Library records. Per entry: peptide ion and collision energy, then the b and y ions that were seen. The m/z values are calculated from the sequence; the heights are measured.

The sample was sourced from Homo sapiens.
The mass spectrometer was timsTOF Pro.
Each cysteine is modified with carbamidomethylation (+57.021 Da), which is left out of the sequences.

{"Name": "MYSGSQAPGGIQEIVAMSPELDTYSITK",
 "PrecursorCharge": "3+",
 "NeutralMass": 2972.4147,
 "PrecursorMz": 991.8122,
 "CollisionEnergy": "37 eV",
 "mz_values": [382.143, 448.277, 611.340, 654.255, 712.388, 725.292, 834.432, 1049.472, 1177.531, 1253.626, 1518.726],
 "intensity_values": [100, 31, 68, 49, 48, 84, 50, 56, 82, 65, 39],
 "ann": ["b3", "y4", "y5", "b6", "y6", "b7", "y15²⁺", "b11", "b12", "y11", "b15"]}

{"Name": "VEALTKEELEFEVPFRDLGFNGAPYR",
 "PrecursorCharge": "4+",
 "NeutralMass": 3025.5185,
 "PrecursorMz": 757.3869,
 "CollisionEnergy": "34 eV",
 "mz_values": [229.118, 300.155, 386.216, 413.239, 435.235, 450.737, 507.279, 514.287, 563.294, 571.801, 642.382, 645.335, 677.337, 706.857, 709.856, 755.383, 759.390, 804.918, 869.439, 900.467, 942.973, 959.501, 994.510, 1007.495, 1013.551, 1064.036, 1073.557, 1128.558, 1142.594, 1193.079, 1289.662, 1307.651],
 "intensity_values": [41, 37, 30, 42, 65, 37, 41, 28, 34, 42, 30, 30, 31, 34, 52, 100, 41, 32, 35, 16, 37, 39, 21, 31, 20, 24, 31, 23, 22, 34, 44, 27],
 "ann": ["b2", "b3", "b7²⁺", "b4", "y3", "b8²⁺", "b9²⁺", "b5", "y5", "b10²⁺", "b6", "b11²⁺", "y6", "y12²⁺", "b12²⁺", "y13²⁺", "b13²⁺", "y14²⁺", "y15²⁺", "b8", "y16²⁺", "b16²⁺", "y9", "y17²⁺", "b9", "y18²⁺", "b18²⁺", "y19²⁺", "b10", "y20²⁺", "b11", "y22²⁺"]}

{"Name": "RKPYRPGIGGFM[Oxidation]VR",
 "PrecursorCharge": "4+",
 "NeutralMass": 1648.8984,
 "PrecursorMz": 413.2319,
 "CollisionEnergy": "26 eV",
 "mz_values": [274.187, 351.214, 421.223, 428.251, 484.793, 513.304, 541.815, 545.319, 568.291, 615.349, 625.313, 682.334, 683.358, 701.421, 855.495],
 "intensity_values": [24, 73, 43, 59, 20, 89, 83, 49, 41, 69, 45, 100, 42, 28, 33],
 "ann": ["y2", "b5²⁺", "y3", "b7²⁺", "b8²⁺", "b9²⁺", "b10²⁺", "b4", "y4", "b11²⁺", "y5", "y6", "y12²⁺", "b5", "b7"]}

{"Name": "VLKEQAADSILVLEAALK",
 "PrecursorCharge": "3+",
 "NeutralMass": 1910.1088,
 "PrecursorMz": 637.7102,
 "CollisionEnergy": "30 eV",
 "mz_values": [331.234, 402.271, 531.314, 586.350, 598.356, 644.398, 743.466, 856.550, 942.489],
 "intensity_values": [84, 100, 94, 11, 80, 75, 93, 91, 54],
 "ann": ["y3", "y4", "y5", "y11²⁺", "b5", "y6", "y7", "y8", "b9"]}

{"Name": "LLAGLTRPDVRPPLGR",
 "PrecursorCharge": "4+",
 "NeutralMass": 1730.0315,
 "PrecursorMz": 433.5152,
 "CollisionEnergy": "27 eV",
 "mz_values": [270.169, 355.234, 397.753, 442.277, 503.793, 539.330, 569.366],
 "intensity_values": [100, 25, 78, 37, 59, 80, 41],
 "ann": ["y5²⁺", "b4", "y7²⁺", "y4", "y9²⁺", "y5", "b6"]}

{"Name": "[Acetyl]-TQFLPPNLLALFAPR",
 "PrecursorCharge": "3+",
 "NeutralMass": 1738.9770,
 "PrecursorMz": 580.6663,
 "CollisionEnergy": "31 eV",
 "mz_values": [343.209, 419.193, 490.277, 507.808, 603.361, 604.861, 674.398, 787.482, 900.567],
 "intensity_values": [35, 50, 85, 44, 100, 48, 85, 42, 20],
 "ann": ["y3", "b3", "y4", "y9²⁺", "y5", "y11²⁺", "y6", "y7", "y8"]}

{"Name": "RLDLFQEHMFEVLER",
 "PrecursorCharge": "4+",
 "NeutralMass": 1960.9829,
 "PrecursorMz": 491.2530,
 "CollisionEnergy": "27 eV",
 "mz_values": [270.192, 304.162, 385.219, 387.219, 417.246, 498.303, 516.314, 520.270, 530.766, 585.790, 595.287, 645.357, 645.372, 659.316, 659.324, 723.845, 792.425, 902.473, 903.448, 923.466, 1060.524],
 "intensity_values": [38, 28, 80, 14, 58, 26, 35, 100, 60, 46, 24, 43, 39, 5, 43, 44, 47, 86, 11, 40, 11],
 "ann": ["b2", "y2", "b3", "b6²⁺", "y3", "b4", "y4", "b8²⁺", "y8²⁺", "b9²⁺", "y9²⁺", "y5", "b5", "y10²⁺", "b10²⁺", "b11²⁺", "y6", "b7", "y14²⁺", "y7", "y8"]}

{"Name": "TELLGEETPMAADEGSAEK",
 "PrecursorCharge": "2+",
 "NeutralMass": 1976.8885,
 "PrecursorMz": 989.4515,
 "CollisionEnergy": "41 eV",
 "mz_values": [231.098, 344.182, 347.193, 434.225, 457.266, 491.246, 514.287, 620.289, 643.330, 735.316, 772.372, 806.353, 873.420, 877.390, 1105.483, 1172.550, 1206.531, 1335.573, 1487.657, 1521.637],
 "intensity_values": [72, 100, 69, 52, 51, 68, 52, 47, 92, 70, 30, 30, 46, 52, 46, 71, 25, 26, 52, 21],
 "ann": ["b2", "b3", "y3", "y4", "b4", "y5", "b5", "y6", "b6", "y7", "b7", "y8", "b8", "y9", "y11", "b11", "y12", "y13", "b14", "y15"]}

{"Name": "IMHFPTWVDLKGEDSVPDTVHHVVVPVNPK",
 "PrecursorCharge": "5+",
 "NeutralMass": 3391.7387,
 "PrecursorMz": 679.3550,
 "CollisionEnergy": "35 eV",
 "mz_values": [244.166, 277.668, 358.208, 364.183, 382.191, 457.277, 494.801, 529.259, 554.330, 626.312, 653.398, 727.360, 752.466, 769.428, 835.406, 851.535, 878.922, 913.439, 984.513, 988.594, 1012.507, 1125.653, 1127.534, 1240.618, 1368.713],
 "intensity_values": [43, 47, 56, 5, 100, 26, 12, 71, 85, 27, 43, 36, 20, 69, 54, 35, 39, 56, 32, 36, 19, 32, 36, 30, 21],
 "ann": ["y2", "y5²⁺", "y3", "b6²⁺", "b3", "y4", "y9²⁺", "b4", "y5", "b5", "y6", "b6", "y7", "y14²⁺", "b14²⁺", "y8", "b15²⁺", "b7", "y18²⁺", "y9", "b8", "y10", "b9", "b10", "b11"]}

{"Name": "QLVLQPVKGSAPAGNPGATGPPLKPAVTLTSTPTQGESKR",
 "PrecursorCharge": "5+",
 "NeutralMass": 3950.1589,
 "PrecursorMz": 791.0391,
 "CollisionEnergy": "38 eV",
 "mz_values": [341.218, 390.246, 902.469, 1003.517, 1090.549, 1191.596],
 "intensity_values": [76, 100, 45, 79, 89, 55],
 "ann": ["b3", "y3", "y8", "y9", "y10", "y11"]}